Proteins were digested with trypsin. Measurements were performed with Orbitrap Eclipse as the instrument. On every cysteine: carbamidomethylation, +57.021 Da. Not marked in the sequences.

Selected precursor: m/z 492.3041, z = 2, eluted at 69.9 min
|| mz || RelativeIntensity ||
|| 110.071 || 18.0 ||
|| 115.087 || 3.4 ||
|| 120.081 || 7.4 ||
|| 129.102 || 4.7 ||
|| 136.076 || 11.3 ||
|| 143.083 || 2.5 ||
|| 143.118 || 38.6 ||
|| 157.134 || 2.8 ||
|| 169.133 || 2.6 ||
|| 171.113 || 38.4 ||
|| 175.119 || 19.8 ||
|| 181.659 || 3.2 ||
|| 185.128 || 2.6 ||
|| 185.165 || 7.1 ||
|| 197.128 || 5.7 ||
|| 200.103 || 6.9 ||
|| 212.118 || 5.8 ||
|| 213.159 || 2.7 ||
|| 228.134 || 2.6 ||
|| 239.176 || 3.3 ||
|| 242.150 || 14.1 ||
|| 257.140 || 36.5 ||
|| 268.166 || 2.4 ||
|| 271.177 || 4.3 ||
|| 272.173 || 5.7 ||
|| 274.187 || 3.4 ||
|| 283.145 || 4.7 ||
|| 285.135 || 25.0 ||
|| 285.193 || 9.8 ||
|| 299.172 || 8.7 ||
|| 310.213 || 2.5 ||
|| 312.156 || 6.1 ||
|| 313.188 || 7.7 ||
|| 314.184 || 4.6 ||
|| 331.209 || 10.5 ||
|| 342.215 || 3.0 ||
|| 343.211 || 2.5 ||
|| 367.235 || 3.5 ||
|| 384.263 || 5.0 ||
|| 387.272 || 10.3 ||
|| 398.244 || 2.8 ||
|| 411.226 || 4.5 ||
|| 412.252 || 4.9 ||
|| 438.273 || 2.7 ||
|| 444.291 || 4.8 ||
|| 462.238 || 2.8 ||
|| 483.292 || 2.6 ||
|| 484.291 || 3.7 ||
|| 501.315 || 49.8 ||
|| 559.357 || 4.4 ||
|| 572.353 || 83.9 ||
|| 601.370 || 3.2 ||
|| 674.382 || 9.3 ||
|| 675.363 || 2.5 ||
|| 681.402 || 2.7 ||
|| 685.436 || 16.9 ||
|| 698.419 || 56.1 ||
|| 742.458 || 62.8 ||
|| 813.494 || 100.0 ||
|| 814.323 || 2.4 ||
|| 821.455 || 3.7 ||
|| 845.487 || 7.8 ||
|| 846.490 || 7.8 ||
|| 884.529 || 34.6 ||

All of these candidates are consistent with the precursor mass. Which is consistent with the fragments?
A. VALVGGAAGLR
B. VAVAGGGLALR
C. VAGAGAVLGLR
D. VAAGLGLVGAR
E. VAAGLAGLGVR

Choose E, VAAGLAGLGVR.

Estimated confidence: 0.99
Explained peaks:
175.119 y1
274.187 y2
331.209 y3
444.291 y4
501.315 y5
572.353 y6
685.436 y7
742.458 y8
813.494 y9
884.529 y10
171.113 b2
242.150 b3
299.172 b4
412.252 b5
483.292 b6
314.184 y3-NH3
484.291 y5-NH3
143.118 a2
271.177 a4
384.263 a5
115.087 int(AA-CO)
143.083 int(AA)
157.134 int(LA-CO)
185.128 int(LA)
200.103 int(AAG)
228.134 int(GLG)
313.188 int(AAGL)
Likely also present: HFPVDVLR, 2+, precursor 491.78. Ions: b2 285.135, y3 387.272, y5 601.370, y6 698.419, y7 845.487